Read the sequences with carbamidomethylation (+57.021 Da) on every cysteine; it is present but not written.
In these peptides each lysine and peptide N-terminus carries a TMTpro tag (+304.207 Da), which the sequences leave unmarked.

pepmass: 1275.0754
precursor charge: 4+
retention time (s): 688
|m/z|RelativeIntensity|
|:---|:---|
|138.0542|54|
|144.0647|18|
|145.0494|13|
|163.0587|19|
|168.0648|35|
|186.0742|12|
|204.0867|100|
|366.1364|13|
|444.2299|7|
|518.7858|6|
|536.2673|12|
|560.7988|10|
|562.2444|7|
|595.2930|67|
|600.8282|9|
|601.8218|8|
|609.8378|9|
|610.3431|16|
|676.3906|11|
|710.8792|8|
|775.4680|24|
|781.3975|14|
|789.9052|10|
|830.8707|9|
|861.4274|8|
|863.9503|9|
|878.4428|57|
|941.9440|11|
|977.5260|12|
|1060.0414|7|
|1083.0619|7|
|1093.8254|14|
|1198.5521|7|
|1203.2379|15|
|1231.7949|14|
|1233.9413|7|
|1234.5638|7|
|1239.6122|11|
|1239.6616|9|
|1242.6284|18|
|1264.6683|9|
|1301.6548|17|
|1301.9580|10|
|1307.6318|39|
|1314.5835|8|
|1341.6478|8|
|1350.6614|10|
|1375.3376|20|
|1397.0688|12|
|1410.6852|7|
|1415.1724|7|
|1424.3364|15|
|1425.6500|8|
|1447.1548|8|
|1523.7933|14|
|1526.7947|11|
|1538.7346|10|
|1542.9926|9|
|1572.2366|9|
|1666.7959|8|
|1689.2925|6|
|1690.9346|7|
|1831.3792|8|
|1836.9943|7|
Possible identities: {"SLGNVN(+1378.48)FTVSAEALESQELCGTEVPSVPEHGR via the M+1 peak": "90%"}
Calculated mass: 5095.3033 Da; Intensity explained: 54%; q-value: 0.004; From protein: Alpha-2-macroglobulin (A2M, P01023); Position in protein: 864-895
Assignments: 204.0867: HexNAc oxonium, 595.2930: y5, 878.4428: y8, 138.0542: HexNAc fragment oxonium, 1307.6318: Y1+++, 168.0648: HexNAc-2H2O oxonium, 775.4680: b5, 1375.3376: Y2+++, 144.0647: HexNAc fragment oxonium, 1523.7933: b12, 781.3975: y7, 366.1364: HexHexNAc oxonium, 977.5260: y9, 186.0742: HexNAc-H2O oxonium, 676.3906: b4, 1341.6478: y25++, 861.4274: y8-NH3, 1666.7959: y15, 1836.9943: b15, 1415.1724: y26++

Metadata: The sample material stems from Homo sapiens. Sample conditions: run type: fraction series; material: spinal cord tissue; extract: high-pH reversed-phase peptide fraction; fraction: 62. Cleaved with trypsin. Spectra were recorded on Orbitrap Astral using HCD fragmentation.